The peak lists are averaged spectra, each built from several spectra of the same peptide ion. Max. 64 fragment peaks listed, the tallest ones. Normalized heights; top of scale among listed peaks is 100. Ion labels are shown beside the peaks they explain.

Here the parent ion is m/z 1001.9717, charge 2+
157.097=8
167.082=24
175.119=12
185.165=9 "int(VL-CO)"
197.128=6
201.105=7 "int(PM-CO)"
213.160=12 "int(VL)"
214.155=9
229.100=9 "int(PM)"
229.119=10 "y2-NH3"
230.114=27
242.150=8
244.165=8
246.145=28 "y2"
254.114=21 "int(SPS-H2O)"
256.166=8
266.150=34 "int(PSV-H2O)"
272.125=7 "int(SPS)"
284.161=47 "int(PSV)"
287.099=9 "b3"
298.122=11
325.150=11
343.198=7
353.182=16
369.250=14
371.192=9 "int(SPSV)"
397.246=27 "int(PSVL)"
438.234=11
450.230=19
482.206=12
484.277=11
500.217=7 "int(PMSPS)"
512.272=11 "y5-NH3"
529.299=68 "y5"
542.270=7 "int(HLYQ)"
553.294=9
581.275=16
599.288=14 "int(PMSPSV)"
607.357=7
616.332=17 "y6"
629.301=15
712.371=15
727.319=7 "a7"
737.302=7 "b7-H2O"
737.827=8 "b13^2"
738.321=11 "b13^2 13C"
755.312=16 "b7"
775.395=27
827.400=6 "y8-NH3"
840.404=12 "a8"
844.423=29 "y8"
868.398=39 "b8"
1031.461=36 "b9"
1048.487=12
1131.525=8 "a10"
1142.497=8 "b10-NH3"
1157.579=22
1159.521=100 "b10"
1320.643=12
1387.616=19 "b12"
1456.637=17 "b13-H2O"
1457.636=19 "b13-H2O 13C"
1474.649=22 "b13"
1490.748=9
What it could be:
* GNDMISHLYQPMSPSVLN, probability 90%
Molecular formula: C86H135N23O28S2; Monoisotopic mass: 2001.9288 Da; Protein match: Phosphoenolpyruvate-protein phosphotransferase (ptsI, P08839); Location: 466-483

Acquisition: The origin of the sample is Escherichia coli. Which fragmentation method? HCD.